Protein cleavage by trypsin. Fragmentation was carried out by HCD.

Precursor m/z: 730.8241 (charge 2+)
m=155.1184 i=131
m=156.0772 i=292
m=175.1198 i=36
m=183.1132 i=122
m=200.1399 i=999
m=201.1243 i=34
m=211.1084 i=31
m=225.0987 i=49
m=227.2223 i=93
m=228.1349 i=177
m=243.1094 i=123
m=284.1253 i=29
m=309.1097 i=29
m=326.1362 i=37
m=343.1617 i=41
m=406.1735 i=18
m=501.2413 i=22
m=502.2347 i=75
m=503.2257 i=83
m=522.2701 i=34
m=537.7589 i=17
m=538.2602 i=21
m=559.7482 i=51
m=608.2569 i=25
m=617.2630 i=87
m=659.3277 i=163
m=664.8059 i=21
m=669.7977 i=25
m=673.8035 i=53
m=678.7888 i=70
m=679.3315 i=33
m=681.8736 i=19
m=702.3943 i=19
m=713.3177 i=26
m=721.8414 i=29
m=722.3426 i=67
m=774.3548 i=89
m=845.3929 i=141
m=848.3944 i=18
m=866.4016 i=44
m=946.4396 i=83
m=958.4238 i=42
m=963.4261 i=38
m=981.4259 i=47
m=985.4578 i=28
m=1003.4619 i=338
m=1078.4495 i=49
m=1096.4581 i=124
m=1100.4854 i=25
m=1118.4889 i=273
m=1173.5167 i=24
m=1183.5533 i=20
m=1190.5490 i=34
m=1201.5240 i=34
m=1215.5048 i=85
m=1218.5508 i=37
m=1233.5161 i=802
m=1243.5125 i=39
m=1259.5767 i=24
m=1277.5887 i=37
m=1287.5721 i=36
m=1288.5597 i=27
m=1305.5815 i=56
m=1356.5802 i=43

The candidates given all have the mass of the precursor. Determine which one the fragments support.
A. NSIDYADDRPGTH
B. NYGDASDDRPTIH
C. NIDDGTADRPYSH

Answer: C

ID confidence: almost certain
What each peak is:
| m/z | ion |
|---|---|
| 156.0772 | y1 |
| 200.1399 | a2 |
| 211.1084 | b2-NH3 |
| 225.0987 | y2-H2O |
| 228.1349 | b2 |
| 243.1094 | y2 |
| 326.1362 | b3-NH3 |
| 343.1617 | b3 |
| 406.1735 | y3 |
| 502.2347 | y9(2+) |
| 503.2257 | y4 |
| 559.7482 | y10(2+) |
| 608.2569 | y11-H2O(2+) |
| 617.2630 | y11(2+) |
| 659.3277 | y5 |
| 673.8035 | y12(2+) |
| 774.3548 | y6 |
| 845.3929 | y7 |
| 946.4396 | y8 |
| 958.4238 | b9 |
| 985.4578 | y9-H2O |
| 1003.4619 | y9 |
| 1100.4854 | y10-H2O |
| 1118.4889 | y10 |
| 1190.5490 | a11 |
| 1201.5240 | b11-NH3 |
| 1215.5048 | y11-H2O |
| 1218.5508 | b11 |
| 1233.5161 | y11 |
| 1287.5721 | b12-H2O |
| 1305.5815 | b12 |